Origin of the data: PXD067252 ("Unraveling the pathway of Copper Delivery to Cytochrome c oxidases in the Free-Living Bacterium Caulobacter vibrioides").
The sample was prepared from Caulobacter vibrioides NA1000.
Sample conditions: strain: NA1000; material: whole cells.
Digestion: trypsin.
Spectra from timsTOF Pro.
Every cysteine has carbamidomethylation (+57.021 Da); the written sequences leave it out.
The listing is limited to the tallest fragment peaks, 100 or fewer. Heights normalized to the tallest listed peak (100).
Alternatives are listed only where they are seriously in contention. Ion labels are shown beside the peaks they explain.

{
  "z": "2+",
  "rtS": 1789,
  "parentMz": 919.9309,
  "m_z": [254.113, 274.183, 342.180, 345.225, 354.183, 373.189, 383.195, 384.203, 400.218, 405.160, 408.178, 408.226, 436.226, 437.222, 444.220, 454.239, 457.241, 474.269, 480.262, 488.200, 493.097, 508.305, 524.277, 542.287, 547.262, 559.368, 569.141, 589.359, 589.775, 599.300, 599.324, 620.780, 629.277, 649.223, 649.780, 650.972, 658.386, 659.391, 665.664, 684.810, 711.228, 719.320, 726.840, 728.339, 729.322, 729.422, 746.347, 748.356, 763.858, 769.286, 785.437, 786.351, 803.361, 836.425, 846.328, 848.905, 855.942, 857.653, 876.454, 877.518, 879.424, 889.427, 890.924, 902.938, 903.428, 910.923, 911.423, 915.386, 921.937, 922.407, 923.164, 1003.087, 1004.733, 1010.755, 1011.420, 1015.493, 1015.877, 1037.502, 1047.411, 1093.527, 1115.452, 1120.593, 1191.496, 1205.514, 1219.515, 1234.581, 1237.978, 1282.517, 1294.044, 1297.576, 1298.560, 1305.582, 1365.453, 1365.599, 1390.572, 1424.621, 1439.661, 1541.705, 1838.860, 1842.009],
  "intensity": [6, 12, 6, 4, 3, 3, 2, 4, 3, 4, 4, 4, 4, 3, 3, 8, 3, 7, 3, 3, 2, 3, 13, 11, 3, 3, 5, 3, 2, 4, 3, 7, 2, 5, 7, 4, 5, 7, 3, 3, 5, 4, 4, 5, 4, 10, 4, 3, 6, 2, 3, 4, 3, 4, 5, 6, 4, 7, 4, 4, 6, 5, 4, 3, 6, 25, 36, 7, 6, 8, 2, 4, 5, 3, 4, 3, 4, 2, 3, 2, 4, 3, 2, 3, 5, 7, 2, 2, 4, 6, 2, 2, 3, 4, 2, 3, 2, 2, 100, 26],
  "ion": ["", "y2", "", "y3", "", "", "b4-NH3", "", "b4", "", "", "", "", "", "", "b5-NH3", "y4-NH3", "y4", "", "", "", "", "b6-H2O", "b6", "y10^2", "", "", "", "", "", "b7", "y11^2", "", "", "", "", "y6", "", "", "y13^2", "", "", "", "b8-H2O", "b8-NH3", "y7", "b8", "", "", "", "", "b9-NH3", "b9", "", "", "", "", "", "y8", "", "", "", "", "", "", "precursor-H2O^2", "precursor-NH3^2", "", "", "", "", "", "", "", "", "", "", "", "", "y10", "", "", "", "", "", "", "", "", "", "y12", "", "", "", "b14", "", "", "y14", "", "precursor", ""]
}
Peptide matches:
#1 QAVTAAGM[Oxidation]GCM[Oxidation]AALEAVR	0.99
Mods: oxidation on M8 and oxidation on M11
Formula: C73H127N23O26S3
Theoretical neutral mass: 1837.8485 Da
Error: -0.7 ppm
Protein match: Thioredoxin reductase (CCNA_02964, A0A0H3CAF0)
Taxon: Caulobacter vibrioides
Neutral mass: 1837.847 Da